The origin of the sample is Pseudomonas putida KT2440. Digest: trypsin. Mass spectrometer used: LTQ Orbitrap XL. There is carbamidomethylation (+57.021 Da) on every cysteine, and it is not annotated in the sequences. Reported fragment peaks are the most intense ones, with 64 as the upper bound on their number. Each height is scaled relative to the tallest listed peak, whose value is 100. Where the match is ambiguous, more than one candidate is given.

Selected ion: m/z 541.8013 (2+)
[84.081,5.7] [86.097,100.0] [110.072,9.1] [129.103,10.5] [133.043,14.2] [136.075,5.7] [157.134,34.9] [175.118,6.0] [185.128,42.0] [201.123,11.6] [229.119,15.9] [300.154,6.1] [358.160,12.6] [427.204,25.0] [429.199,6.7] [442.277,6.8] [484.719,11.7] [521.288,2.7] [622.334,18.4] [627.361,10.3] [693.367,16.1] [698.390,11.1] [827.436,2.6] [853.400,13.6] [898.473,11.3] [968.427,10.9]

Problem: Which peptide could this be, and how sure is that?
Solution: {"ALAEAGQPLGR": "secure, 99%"}

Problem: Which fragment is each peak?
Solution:
y1 +R: 175.12
y4 +PLG: 442.28
y6 +GQ: 627.36
y7 +A: 698.39
y8 +E: 827.44
y9 +A: 898.47
b2 +AL: 185.13
a2: 157.13
immonium L/I: 86.10

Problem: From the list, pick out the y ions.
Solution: y1, y4, y6, y7, y8 and y9.

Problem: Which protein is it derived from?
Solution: Acetylornithine deacetylase (argE, Q88CJ5), residues 149 to 159.